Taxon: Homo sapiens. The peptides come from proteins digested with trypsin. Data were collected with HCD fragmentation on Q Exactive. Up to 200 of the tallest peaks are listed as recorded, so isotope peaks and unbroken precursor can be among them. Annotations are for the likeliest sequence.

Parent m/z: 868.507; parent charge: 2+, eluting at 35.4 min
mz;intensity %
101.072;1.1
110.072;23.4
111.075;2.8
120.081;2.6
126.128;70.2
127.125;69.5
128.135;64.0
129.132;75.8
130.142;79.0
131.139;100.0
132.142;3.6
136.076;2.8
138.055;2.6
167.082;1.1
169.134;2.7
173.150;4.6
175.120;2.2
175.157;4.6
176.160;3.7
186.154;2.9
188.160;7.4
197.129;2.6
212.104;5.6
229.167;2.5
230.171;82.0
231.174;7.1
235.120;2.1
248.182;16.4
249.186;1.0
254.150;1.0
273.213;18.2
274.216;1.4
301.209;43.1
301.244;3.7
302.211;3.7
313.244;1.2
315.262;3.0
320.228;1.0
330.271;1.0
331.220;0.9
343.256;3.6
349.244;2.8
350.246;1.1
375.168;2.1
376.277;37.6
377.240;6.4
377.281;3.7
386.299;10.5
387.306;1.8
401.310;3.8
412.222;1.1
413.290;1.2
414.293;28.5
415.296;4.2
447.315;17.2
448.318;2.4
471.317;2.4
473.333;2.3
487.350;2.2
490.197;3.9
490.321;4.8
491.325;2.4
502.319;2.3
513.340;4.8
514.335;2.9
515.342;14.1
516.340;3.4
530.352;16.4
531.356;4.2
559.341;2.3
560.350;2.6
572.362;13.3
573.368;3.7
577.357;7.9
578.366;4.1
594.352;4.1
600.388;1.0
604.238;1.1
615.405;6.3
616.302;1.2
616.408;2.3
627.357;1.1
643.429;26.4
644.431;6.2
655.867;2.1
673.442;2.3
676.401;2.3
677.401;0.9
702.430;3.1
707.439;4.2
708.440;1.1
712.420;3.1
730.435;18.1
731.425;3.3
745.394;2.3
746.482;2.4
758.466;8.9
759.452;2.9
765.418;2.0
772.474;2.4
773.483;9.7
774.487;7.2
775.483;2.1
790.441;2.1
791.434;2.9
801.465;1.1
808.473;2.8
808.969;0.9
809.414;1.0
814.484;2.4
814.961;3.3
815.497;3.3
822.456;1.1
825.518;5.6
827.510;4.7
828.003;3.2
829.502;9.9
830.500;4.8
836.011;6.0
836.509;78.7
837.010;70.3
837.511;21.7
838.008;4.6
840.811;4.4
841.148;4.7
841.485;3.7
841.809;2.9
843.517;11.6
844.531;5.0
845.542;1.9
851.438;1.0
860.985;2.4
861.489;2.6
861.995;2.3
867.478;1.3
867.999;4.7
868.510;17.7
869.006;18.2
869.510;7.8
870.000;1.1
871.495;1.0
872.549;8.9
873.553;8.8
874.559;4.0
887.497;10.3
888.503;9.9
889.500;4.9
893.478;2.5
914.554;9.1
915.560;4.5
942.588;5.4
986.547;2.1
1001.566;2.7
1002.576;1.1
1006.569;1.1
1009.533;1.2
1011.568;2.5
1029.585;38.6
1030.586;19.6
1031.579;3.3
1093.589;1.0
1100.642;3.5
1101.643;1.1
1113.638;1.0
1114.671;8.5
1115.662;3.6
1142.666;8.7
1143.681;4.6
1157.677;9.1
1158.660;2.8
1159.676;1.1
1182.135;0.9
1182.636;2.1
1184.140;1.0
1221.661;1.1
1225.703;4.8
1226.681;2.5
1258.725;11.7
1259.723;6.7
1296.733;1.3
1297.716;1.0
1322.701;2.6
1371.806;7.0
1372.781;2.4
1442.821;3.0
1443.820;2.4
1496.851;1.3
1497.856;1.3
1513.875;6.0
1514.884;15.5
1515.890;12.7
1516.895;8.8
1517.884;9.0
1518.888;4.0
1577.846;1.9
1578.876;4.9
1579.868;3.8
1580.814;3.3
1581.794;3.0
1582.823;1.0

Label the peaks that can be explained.
126.128 -> tag reporter; 127.125 -> tag reporter; 128.135 -> tag reporter; 129.132 -> tag reporter; 130.142 -> tag reporter; 131.139 -> tag reporter; 132.142 -> tag reporter+i; 230.171 -> tag ion; 231.174 -> tag ion+i; 273.213 -> a1; 274.216 -> a1+i; 301.209 -> b1; 302.211 -> b1+i; 376.277 -> y1; 377.281 -> y1+i; 386.299 -> a2; 414.293 -> b2; 415.296 -> b2+i; 447.315 -> y2; 448.318 -> y2+i; 487.350 -> a3; 515.342 -> b3; 516.340 -> b3+i; 530.352 -> y3-CH4SO; 531.356 -> y3-CH4SO+i; 572.362 -> b4; 573.368 -> b4+i; 594.352 -> y3; 707.439 -> y4; 708.440 -> y4+i; 712.420 -> b6-H2O; 730.435 -> b6; 758.466 -> y5-CH4SO; 822.456 -> y5; 829.502 -> y6-CH4SO; 830.500 -> y6-CH4SO+i; 836.509 -> parent-CH4SO²⁺; 837.010 -> parent-CH4SO²⁺+i; 837.511 -> parent-CH4SO²⁺+2i; 838.008 -> parent-CH4SO²⁺+3i; 843.517 -> b7; 868.510 -> parent²⁺; 869.006 -> parent²⁺+i; 869.510 -> parent²⁺+2i; 914.554 -> b8; 915.560 -> b8+i; 942.588 -> y7-CH4SO; 1011.568 -> b9-H2O; 1029.585 -> b9; 1030.586 -> b9+i; 1114.671 -> a10; 1142.666 -> b10; 1157.677 -> y10-CH4SO; 1225.703 -> b11-CH4SO; 1258.725 -> y11-CH4SO; 1259.723 -> y11-CH4SO+i; 1371.806 -> y12-CH4SO

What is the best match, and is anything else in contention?
[TMT6plex]-AITGASLADIM[Oxidation]AK[TMT6plex]
Assignment confidence: firm, 99%